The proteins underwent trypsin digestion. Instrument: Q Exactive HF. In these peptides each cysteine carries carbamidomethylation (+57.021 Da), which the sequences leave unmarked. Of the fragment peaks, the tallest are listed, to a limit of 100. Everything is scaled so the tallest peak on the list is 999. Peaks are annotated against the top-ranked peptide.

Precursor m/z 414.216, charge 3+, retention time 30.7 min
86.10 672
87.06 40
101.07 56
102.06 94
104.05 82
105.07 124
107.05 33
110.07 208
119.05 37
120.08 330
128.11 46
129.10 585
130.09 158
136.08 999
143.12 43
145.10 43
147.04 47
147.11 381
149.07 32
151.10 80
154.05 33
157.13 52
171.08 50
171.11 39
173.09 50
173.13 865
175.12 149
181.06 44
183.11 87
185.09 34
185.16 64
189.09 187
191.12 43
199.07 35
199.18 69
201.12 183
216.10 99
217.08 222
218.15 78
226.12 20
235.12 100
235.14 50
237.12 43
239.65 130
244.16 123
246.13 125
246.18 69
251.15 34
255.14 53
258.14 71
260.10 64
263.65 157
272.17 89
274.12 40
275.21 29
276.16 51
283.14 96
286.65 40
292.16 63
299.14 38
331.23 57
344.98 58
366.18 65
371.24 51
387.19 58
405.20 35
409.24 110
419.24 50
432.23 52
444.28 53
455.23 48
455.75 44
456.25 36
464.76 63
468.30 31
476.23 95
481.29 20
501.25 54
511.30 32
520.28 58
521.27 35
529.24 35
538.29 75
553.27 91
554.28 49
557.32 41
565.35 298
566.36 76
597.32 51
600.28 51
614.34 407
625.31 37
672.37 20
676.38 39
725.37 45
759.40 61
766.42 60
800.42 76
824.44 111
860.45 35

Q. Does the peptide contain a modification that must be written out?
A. None.

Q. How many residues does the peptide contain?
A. The peptide is 11 residues long.

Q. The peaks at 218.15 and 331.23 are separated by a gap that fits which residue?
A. Difference 113.08, in line with leucine or isoleucine (L/I) (residue mass 113.08).

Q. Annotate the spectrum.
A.
147.11  y1
218.15  y2
331.23  y3
468.30  y4
565.35  y5
824.44  y7
201.12  b2
129.10  y1-H2O
130.09  y1-NH3
676.38  y6-NH3
183.11  b2-H2O
173.13  a2
86.10  immonium L/I
101.07  immonium Q
102.06  immonium E
104.05  immonium M
110.07  immonium H

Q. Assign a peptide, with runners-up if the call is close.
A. SISEMQPHLAK - 0.99

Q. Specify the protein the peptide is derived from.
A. Diphthine--ammonia ligase (100116698, A0A7M7HJC8), residues 174 to 184.

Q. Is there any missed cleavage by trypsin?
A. Zero missed sites.

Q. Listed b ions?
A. b2.